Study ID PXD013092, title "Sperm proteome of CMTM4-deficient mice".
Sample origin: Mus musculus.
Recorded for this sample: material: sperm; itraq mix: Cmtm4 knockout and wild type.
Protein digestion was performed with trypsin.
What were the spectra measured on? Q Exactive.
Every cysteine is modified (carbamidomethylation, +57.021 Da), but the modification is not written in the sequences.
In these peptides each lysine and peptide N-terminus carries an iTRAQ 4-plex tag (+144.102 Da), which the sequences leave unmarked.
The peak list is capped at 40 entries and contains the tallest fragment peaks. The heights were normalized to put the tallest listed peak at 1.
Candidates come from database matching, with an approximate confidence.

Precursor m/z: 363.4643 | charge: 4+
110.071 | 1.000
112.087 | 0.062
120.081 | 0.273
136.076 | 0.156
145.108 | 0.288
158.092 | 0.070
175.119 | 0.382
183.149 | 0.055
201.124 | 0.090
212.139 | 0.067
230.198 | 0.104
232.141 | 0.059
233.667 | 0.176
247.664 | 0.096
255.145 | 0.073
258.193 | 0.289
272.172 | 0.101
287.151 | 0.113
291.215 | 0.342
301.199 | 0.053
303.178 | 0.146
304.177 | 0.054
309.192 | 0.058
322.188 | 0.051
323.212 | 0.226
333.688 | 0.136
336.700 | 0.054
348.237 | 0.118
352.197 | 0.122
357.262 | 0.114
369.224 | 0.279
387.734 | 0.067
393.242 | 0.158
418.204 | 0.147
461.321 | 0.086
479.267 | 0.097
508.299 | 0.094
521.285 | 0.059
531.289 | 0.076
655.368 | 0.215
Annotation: 175.119 [y1 +R]; 272.172 [y2 +P]; 369.224 [y3 +P]; 336.700 [y5^2 +FR]; 393.242 [y6^2 +I]; 479.267 [y8^2 +GD]; 258.193 [b1 +L]; 357.262 [b2 +V]; 247.664 [b3^2 +H]; 333.688 [b5^2 +GD]; 158.092 [y1-17]; 255.145 [y2-17]; 352.197 [y3-17]; 508.299 [y4-17]; 655.368 [y5-17]; 230.198 [a1]; 304.177 [internal-FR]; 110.071 [immonium H]; 112.087 [immonium R-17]; 120.081 [immonium F]; 145.108 [tag ion]
Match: LVHGDIFRPPR [0.99]
PTMs: only the fixed ones | Chemical formula: C64[13C]3H107N20[15N]O15 | Backbone bonds with an ion: 8 of 10 | Protein: Transmembrane 9 superfamily member 2 (Tm9sf2, P58021) | Organism: Mus musculus | Observed mass: 1449.828 Da | Order not fixed by the main ion series: G4-D5, F7-R8